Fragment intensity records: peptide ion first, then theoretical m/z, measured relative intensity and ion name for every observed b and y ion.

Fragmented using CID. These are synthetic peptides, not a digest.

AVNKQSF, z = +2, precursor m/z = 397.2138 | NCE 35
[166.086,18] = y1
[171.113,34] = b2
[253.118,6] = y2
[285.156,5] = b3
[312.161,3] = y5 2+
[314.674,6] = b6 2+
[361.695,7] = y6 2+
[381.177,2] = y3
[413.251,3] = b4
[509.272,4] = y4
[541.309,6] = b5
[623.315,100] = y5
[628.341,23] = b6

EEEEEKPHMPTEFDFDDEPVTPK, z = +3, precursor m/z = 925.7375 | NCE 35
[345.213,9] = y3
[387.661,1] = b6 2+
[388.135,6] = b3
[444.282,1] = y4
[517.178,3] = b4
[524.253,2] = y9 2+
[541.334,24] = y5
[570.237,4] = b9 2+
[581.767,2] = y10 2+
[618.764,2] = b10 2+
[646.220,7] = b5
[655.301,2] = y11 2+
[669.288,3] = b11 2+
[670.377,24] = y6
[719.822,3] = y12 2+
[733.809,10] = b12 2+
[770.346,2] = y13 2+
[774.315,4] = b6
[785.404,25] = y7
[807.343,10] = b13 2+
[818.872,100] = y14 2+
[864.857,27] = b14 2+
[871.368,1] = b7
[884.393,37] = y15 2+
[900.431,29] = y8
[938.391,3] = b15 2+
[952.922,7] = y16 2+
[995.904,15] = b16 2+
[1001.449,39] = y17 2+
[1008.427,14] = b8
[1047.499,50] = y9
[1053.418,26] = b17 2+
[1065.496,30] = y18 2+
[1117.939,25] = b18 2+
[1130.017,23] = y19 2+
[1139.467,35] = b9
[1162.526,36] = y10
[1166.465,2] = b19 2+
[1194.539,14] = y20 2+
[1216.000,8] = b20 2+
[1236.520,2] = b10
[1259.060,17] = y21 2+
[1266.523,28] = b21 2+
[1309.595,29] = y11
[1315.050,4] = b22 2+
[1323.581,2] = y22 2+
[1337.568,1] = b11
[1438.637,8] = y12
[1466.610,1] = b12
[1539.685,4] = y13
[1636.738,20] = y14
[1767.778,3] = y15

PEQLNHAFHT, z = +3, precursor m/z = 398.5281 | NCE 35
[120.066,15] = y1
[227.103,23] = b2
[257.124,8] = y2
[306.648,15] = y5 2+
[355.161,23] = b3
[360.177,54] = b6 2+
[363.670,8] = y6 2+
[404.193,8] = y3
[420.212,8] = y7 2+
[468.245,23] = b4
[469.230,12] = b8 2+
[475.230,100] = y4
[484.241,38] = y8 2+
[537.759,46] = b9 2+
[548.762,27] = y9 2+
[582.288,12] = b5
[612.289,8] = y5
[937.453,4] = b8

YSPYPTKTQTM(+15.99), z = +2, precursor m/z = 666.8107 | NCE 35
[267.101,2] = y2
[348.155,1] = b3
[411.705,7] = y7 2+
[493.237,3] = y8 2+
[496.207,2] = y4
[511.219,8] = b4
[541.763,100] = y9 2+
[585.279,5] = y10 2+
[725.350,2] = y6
[822.403,66] = y7
[837.414,1] = b7
[985.466,3] = y8
[1066.520,3] = b9
[1082.519,4] = y9
[1167.568,2] = b10

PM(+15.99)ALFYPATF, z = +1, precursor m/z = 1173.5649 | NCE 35
[429.217,9] = b4
[435.224,8] = y4
[576.285,14] = b5
[598.287,24] = y5
[739.348,100] = b6
[745.356,4] = y6
[836.401,4] = b7
[858.440,2] = y7
[907.438,13] = b8
[929.477,2] = y8
[1008.486,28] = b9

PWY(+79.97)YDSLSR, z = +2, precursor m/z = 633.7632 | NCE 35
[262.151,9] = y2
[284.139,26] = b2
[375.235,6] = y3
[462.267,62] = y4
[527.169,30] = b3
[577.294,29] = y5
[585.237,58] = y8 2+
[690.232,8] = b4
[740.357,41] = y6
[805.259,43] = b5
[892.291,3] = b6
[983.387,100] = y7
[1005.375,4] = b7
[1092.407,3] = b8
[1169.466,22] = y8

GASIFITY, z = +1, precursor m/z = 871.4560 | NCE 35
[283.129,6] = y2
[329.182,4] = b4
[396.213,3] = y3
[476.250,23] = b5
[543.281,32] = y4
[589.334,100] = b6
[656.365,6] = y5
[690.382,92] = b7
[743.397,6] = y6

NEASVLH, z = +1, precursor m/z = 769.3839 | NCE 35
[244.093,27] = b2
[269.161,58] = y2
[315.130,44] = b3
[368.229,16] = y3
[402.162,10] = b4
[455.261,40] = y4
[501.230,35] = b5
[526.298,100] = y5
[614.314,95] = b6
[655.341,13] = y6